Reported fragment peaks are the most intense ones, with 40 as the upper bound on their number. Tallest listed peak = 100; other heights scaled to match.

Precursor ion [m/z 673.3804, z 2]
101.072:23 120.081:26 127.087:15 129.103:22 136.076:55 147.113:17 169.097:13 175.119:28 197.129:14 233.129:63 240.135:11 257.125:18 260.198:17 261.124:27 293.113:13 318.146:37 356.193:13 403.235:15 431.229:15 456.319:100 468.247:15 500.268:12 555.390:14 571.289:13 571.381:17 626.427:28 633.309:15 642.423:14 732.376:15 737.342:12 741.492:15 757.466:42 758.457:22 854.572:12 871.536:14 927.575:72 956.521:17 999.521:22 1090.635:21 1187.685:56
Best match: GTPYGLMAVPVIK
Confidence in the match: confident
Next best: -
Modified residues: none
Cleavages seen: 9 of 12
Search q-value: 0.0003
Fragment matches: y1-H2O 129.103 | imm. Y 136.076 | y1 147.113 | int. VP 197.129 | int. PY-CO 233.129 | y2 260.198 | int. PY 261.124 | int. PYG 318.146 | int. PYGL 431.229 | y4 456.319 | y5 555.390 | b6-H2O 571.289 | y6 626.427 | int. PYGLMA 633.309 | y7 757.466 | y9 927.575 | y10 1090.635 | y11 1187.685

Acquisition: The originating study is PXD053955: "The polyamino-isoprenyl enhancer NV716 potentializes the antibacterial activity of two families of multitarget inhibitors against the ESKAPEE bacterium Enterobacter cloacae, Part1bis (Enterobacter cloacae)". Origin (species): Enterobacter cloacae. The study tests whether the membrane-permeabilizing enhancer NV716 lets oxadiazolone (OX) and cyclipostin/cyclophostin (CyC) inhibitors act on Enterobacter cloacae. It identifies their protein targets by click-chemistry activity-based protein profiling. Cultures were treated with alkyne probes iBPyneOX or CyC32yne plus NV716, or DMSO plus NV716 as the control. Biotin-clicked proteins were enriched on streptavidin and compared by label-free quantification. Recorded for this sample: strain: ATCC 23355; material: cell lysate; extract: streptavidin enrichment of click-labelled proteins. Digestion was done with trypsin. MS instrument: Q Exactive Plus. Fragment m/z values are singly charged equivalents where a charge could be assigned, and as recorded otherwise.